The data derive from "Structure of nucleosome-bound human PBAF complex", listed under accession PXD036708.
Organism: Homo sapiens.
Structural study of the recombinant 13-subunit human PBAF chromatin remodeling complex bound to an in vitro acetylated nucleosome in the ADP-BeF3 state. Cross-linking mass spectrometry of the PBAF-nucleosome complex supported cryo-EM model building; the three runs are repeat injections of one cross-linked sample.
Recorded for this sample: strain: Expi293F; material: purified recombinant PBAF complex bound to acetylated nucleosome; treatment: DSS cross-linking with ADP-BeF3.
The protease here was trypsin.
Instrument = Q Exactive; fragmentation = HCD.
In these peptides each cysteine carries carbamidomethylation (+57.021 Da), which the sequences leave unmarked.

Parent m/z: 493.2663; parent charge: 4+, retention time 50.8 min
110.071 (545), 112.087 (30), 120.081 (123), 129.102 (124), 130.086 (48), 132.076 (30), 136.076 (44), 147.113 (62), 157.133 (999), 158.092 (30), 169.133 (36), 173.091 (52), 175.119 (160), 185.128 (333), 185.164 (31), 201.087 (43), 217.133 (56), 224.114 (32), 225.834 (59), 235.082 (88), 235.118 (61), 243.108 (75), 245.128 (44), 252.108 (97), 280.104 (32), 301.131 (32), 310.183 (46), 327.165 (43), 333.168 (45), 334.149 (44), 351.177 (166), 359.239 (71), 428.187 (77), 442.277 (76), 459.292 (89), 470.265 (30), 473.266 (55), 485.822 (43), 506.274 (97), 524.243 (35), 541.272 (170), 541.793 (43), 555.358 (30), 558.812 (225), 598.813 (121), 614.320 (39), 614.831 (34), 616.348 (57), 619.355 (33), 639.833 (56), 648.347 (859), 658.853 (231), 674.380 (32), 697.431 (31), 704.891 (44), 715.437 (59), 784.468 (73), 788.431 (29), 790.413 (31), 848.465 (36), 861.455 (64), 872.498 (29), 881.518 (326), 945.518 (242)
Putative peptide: NQGQLIAEPFYHLPSKK
Chance of being right: 99%
Mods: none
Molecular formula: C91H140N24O25
Calculated monoisotopic mass: 1969.0421 Da
Precursor error: -3.1 ppm
Bonds covered: 8 of 16
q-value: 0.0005
Source protein: Protein polybromo-1 (PBRM1, Q86U86)
Taxon: Homo sapiens
Observed mass: 1969.036 Da
Order not shown by the fragments: N1-Q2, G3-Q4, A7-E8, P9-F10, Y11-L13, P14-K16
What each peak is: H immonium (110.071), F immonium (120.081), y1-H2O (129.102), y1-NH3 (130.086), Y immonium (136.076), y1 (147.113), b2 (243.108), b4 (428.187), y4 (459.292), b5-NH3 (524.243), b5 (541.272), y9²⁺ (558.812), y11²⁺ (658.853), y7 (872.498)